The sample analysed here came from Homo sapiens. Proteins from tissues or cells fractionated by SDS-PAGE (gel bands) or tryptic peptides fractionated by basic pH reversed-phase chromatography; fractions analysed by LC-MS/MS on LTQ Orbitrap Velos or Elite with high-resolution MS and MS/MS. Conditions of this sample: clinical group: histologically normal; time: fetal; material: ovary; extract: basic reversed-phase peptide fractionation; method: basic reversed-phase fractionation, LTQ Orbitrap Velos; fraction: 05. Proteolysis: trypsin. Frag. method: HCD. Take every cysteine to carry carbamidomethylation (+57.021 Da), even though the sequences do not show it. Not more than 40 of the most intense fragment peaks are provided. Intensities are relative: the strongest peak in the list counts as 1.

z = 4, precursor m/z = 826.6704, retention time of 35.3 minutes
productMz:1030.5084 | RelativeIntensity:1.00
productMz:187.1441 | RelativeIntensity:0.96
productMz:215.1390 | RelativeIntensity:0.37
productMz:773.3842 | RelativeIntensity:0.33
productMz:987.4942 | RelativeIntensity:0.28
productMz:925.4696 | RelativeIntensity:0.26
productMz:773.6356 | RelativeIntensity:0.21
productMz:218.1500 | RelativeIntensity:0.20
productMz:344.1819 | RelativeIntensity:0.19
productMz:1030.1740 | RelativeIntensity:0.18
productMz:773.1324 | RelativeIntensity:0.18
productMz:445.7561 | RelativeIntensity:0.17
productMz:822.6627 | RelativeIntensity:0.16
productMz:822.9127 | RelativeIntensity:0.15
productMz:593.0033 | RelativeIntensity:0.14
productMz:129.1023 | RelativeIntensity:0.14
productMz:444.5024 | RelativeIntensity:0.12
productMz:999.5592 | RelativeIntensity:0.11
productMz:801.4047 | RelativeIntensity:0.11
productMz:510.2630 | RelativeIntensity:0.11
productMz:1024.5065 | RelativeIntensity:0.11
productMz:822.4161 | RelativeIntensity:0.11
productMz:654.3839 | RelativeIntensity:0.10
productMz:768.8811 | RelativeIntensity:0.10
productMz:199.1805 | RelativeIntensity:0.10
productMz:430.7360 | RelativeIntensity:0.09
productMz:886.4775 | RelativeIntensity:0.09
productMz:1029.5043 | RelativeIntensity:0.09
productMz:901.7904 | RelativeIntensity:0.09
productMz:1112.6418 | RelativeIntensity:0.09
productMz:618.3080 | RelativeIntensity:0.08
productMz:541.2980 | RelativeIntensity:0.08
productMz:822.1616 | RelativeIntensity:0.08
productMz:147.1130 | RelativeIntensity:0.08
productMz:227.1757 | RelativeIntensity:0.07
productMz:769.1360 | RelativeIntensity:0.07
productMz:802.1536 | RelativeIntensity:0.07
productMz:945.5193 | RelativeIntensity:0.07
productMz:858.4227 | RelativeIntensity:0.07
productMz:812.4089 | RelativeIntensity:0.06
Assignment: TIEWAEEIKKIEEAEREAECKIAEAEAK
Reliability: very likely
Formula: C142H231N37O51S
Calculated mass: 3302.6340 Da
Backbone bonds with an ion: 10 of 27
Protein's organism: Homo sapiens
Precursor neutral mass: 3302.652 Da
Residues whose order the peaks leave open: E6-E19, C20-K21, A23-E26
Explained peaks:
y1: 147.11
y2: 218.15
y6: 618.31
y9²⁺: 510.26
y23³⁺: 901.79
y24³⁺: 925.47
y25³⁺: 987.49
y26³⁺: 1030.51
y26⁴⁺: 773.13
y27⁴⁺: 801.40
b2: 215.14
b3: 344.18
b21³⁺: 858.42
b26³⁺: 1029.50
y1-H2O: 129.10
a2: 187.14
prec-H2O⁴⁺: 822.16
prec-NH3⁴⁺: 822.42
y26⁴⁺ M+1: 773.38
y26⁴⁺ M+2: 773.64
prec-NH3⁴⁺ M+1: 822.66
prec-NH3⁴⁺ M+2: 822.91